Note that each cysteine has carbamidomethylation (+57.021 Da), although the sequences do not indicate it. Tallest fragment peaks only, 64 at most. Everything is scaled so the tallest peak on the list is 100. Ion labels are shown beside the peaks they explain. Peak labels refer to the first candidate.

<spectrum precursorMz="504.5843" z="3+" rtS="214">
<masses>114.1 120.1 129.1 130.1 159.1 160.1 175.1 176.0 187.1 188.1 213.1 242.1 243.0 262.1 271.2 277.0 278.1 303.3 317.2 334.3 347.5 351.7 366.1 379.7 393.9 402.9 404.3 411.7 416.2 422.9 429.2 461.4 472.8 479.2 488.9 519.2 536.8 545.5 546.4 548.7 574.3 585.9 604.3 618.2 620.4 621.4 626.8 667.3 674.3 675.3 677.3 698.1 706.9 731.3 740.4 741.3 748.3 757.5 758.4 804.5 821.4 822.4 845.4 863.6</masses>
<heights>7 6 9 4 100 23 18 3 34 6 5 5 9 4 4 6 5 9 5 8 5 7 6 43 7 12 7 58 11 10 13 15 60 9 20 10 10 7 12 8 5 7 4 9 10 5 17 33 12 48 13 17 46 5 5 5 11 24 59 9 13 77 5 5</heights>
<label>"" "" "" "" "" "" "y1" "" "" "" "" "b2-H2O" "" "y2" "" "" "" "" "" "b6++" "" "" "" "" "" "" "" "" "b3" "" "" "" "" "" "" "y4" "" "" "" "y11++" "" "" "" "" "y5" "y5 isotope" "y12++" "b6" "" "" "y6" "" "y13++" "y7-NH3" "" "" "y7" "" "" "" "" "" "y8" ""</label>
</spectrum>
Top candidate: VCRPPGPAGTEQSR, confident, 99%
Modified residues: only the fixed ones
Calculated mass: 1510.7311 Da
Error: +0.0 ppm
Intensity explained: 20%
Bonds covered: 10 of 13
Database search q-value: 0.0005
Measured neutral mass: 1510.731 Da
Stretches of unproven order: P4-G6, E11-Q12

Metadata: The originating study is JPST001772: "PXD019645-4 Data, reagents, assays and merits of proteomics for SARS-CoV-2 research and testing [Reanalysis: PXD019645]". Enzyme: trypsin. Acquisition instrument: Orbitrap Fusion Lumos. Low-resolution MS/MS; allow 0.5 m/z on fragment masses.